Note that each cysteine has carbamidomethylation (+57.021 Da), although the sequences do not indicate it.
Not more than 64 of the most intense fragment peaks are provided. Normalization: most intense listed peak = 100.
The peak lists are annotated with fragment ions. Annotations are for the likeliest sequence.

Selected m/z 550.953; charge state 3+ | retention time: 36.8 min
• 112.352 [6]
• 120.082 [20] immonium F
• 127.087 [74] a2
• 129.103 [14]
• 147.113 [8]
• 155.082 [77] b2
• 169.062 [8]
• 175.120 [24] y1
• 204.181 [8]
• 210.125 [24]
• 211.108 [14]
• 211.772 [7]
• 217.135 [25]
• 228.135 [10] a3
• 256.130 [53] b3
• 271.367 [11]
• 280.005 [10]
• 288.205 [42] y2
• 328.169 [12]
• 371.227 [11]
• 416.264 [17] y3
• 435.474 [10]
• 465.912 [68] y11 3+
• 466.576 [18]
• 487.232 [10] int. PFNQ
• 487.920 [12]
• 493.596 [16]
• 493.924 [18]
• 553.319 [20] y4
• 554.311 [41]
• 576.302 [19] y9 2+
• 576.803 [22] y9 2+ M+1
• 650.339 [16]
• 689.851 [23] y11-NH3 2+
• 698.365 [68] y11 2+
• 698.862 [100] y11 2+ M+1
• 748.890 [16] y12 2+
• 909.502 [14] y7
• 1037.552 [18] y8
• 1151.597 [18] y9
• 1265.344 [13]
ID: GPTPFNQN(deam)QLHQLR - about even / GPTPFNQNQ(deam)LHQLR - less likely / GPTPFNQNQLHQ(deam)LR - less likely
Localization is not certain.
Protein: SWI/SNF-related matrix-associated actin-dependent regulator of chromatin subfamily A member 4 (SMARCA4, P51532)
Protein positions: 168-181
Precursor neutral mass: 1649.837 Da

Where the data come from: The sample analysed here came from Homo sapiens. Proteolytic enzyme: trypsin. Fragmentation was done with HCD.